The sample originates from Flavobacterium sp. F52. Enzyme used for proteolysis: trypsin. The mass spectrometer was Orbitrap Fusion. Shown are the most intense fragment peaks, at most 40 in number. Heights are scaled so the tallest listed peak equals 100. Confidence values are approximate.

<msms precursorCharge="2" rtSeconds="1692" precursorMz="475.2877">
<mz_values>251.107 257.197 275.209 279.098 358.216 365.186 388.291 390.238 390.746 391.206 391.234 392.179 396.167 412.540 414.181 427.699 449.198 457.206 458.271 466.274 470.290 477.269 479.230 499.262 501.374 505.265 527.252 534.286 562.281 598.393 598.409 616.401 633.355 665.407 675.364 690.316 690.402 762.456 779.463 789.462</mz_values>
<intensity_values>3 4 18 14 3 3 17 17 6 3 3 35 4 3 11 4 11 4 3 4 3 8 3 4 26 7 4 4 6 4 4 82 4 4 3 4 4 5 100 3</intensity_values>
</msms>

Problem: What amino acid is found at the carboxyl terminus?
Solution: Residue: lysine (K).

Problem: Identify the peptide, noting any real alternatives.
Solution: GLYDLIKK, confident

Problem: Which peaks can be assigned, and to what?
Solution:
mz,ion
257.197,y2-H2O
275.209,y2
279.098,int YD
388.291,y3
390.238,y6++
392.179,int LYD
449.198,b4
501.374,y4
505.265,int LYDL
534.286,a5
562.281,b5
598.393,y5-H2O
616.401,y5
675.364,b6
779.463,y6

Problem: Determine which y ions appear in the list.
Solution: y2, y3, y4, y5 and y6.

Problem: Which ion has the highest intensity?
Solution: That peak, m/z 779.463, is y6: the last 6 residues (YDLIKK), charge 1+.